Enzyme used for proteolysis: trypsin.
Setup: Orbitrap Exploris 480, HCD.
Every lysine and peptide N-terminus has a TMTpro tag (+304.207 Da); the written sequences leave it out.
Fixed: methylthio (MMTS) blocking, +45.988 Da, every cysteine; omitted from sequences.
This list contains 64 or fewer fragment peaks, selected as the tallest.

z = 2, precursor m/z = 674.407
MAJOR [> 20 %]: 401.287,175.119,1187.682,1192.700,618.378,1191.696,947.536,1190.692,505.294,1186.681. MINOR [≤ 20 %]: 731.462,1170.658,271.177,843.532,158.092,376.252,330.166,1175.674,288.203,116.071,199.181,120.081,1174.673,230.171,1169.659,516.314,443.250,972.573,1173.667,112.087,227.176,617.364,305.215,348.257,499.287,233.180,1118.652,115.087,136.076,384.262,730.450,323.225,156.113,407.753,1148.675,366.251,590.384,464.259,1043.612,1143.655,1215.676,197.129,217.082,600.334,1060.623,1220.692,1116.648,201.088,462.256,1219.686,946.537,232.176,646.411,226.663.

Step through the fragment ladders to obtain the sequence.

From precursor m/z 674.407 and charge 2+, the neutral mass comes to 1346.799 Da.

y ladder, read from the C-terminal end, beginning with water plus a proton (19.018):
y1 175.119: +156.101 = R
y2 288.203: +113.084 = L/I
y3 401.287: +113.084 = L/I
y4 516.314: +115.027 = D
y5 617.364: +101.050 = T
y6 730.450: +113.086 = L/I
y7 843.532: +113.082 = L/I
y8 972.573: +129.041 = E
Step from the last y ion to MH+: 375.23 = A with the terminal +304.21

For the b series, read from the N-terminus and start from a proton (1.007):
b1 376.252: +375.245 = A with the terminal +304.21
b2 505.294: +129.042 = E
b3 618.378: +113.084 = L/I
b4 731.462: +113.084 = L/I
b6 947.536: +216.074 = possibly D + T, or E + S (order not shown)
b7 1060.623: +113.087 = L/I
Last b ion to MH+ minus water: 269.17 = possibly L/I + R (order not shown)

For the matched peptide, AEIITDLLR, the calculated mass is 1346.809 Da. Note that the steps do not separate L from I.

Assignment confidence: 99%
Labelled peaks: 401.287: y3+, 175.119: y1+, 618.378: b3+, 947.536: b6+, 505.294: b2+, 731.462: b4+, 271.177: y2-NH3+, 843.532: y7+, 158.092: y1-NH3+, 376.252: b1+, 330.166: internal ITD, 288.203: y2+, 199.181: internal II-CO, 516.314: y4+, 443.250: internal IITD, 972.573: y8+, 112.087: immonium R-NH3, 227.176: internal II, 617.364: y5+, 305.215: whole tag, 348.257: a1+, 499.287: y4-NH3+, 384.262: y3-NH3+, 730.450: y6+, 590.384: a3+, 217.082: internal TD, 600.334: y5-NH3+, 1060.623: b7+